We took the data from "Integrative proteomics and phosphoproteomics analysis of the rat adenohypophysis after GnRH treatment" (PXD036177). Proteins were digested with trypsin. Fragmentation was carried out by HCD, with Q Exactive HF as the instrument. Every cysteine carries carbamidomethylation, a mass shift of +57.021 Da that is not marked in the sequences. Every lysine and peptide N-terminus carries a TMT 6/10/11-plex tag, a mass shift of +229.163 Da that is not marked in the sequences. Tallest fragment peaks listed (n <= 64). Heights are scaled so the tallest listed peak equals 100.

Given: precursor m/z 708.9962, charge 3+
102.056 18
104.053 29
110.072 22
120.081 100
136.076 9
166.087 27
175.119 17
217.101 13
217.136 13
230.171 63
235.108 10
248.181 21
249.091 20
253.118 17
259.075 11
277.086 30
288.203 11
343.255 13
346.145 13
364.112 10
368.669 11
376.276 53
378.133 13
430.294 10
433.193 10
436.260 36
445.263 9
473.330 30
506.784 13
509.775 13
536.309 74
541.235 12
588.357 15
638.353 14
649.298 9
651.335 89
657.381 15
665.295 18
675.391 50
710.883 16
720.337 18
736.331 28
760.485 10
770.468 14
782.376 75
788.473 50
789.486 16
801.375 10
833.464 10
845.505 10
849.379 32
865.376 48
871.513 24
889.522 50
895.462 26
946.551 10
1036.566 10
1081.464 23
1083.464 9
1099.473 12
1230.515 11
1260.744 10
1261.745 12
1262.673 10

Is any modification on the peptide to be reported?
Yes, the peptide bears oxidation on M1.

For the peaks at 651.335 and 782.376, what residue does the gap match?
Gap: 131.041 | Match: methionine (M) | Residue mass: 131.040

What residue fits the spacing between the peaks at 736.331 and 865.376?
Difference 129.045, in line with glutamate (E) (residue mass 129.043).

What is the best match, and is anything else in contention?
- M(ox)ACGAEFSMLMDCK (very high, 99%)

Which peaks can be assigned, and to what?
102.056 is immonium E, 104.053 is immonium M, 120.081 is immonium F, 230.171 is intact tag, 376.276 is y1, 536.309 is y2, 651.335 is y3, 665.295 is b4, 736.331 is b5, 782.376 is y4, 801.375 is b6-CH4SO, 865.376 is b6, 895.462 is y5, 1081.464 is b8-H2O, 1099.473 is b8, 1230.515 is b9

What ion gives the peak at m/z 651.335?
The peak at m/z 651.335 is assigned to y3, which represents the last 3 residues (DCK), charge 1+.

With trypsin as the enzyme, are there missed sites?
Zero missed sites.

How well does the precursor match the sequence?
The m/z should be 708.9935 in theory, so the error is +3.8 ppm.

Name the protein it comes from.
Protein RCC2 (Rcc2, F1LVV4), residues 257 to 270 (not unique: other genes encoding it, 1).